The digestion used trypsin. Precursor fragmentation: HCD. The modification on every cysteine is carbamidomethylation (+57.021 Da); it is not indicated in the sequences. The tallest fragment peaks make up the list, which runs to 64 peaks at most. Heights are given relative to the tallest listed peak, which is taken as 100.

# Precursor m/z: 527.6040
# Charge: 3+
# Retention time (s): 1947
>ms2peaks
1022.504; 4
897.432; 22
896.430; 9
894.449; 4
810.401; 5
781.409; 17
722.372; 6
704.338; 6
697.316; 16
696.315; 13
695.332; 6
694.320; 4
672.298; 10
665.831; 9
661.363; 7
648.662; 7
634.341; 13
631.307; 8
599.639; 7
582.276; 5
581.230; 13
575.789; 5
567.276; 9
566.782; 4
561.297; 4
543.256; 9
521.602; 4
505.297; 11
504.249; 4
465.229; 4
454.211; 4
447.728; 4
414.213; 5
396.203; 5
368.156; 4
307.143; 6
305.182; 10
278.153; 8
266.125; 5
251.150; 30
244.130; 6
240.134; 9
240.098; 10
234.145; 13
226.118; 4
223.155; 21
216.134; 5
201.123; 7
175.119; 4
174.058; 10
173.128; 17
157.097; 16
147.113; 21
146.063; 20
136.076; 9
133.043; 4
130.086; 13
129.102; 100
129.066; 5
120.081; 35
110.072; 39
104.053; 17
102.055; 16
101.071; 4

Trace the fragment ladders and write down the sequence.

A precursor at m/z 527.6040 with charge 3+ means a neutral mass of 1579.790 Da.

y series, read from the C-terminus, beginning at water plus a proton (19.018):
y1 147.113: +128.095 = K
y2 234.145: +87.032 = S
y3 305.182: +71.037 = A
y5 505.297: +200.115 = a gap that may be L/I + S, or T + V (this step gives no order)
y6 634.341: +129.044 = E
y7 781.409: +147.068 = F
From the last y ion to the whole peptide (MH+): 799.39 = a stretch that the mass alone does not identify

b series | from N-terminus | start H+ (1.007):
b2 251.150: +250.143 = a gap that may be H + L/I (this step gives no order)
b3 414.213: +163.063 = Y
b4 543.256: +129.043 = E
b5 672.298: +129.042 = E

The complement of y 781.409 lies 128.10 from b 672.298: K

Combined: [250.143]YEEKFE[200.115]ASK. These steps give only the mass of each gap.

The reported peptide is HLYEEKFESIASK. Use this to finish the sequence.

250.143: HL, 250.143 by calculation
200.115: SI, 200.116 by calculation
The whole peptide comes to 1579.788 Da, against 1579.790 measured.

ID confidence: 99%
Annotation: 102.055 imm. E; 110.072 imm. H; 120.081 imm. F; 129.102 y1-H2O; 130.086 y1-NH3; 136.076 imm. Y; 147.113 y1; 201.123 y4-NH3++; 216.134 y2-H2O; 223.155 a2; 234.145 y2; 251.150 b2; 305.182 y3; 396.203 b3-H2O; 414.213 b3; 465.229 b7-H2O++; 505.297 y5; 521.602 p-H2O+++; 543.256 b4; 575.789 y10-NH3++; 582.276 b9++; 634.341 y6; 665.831 y11++; 672.298 b5; 722.372 y12++; 781.409 y7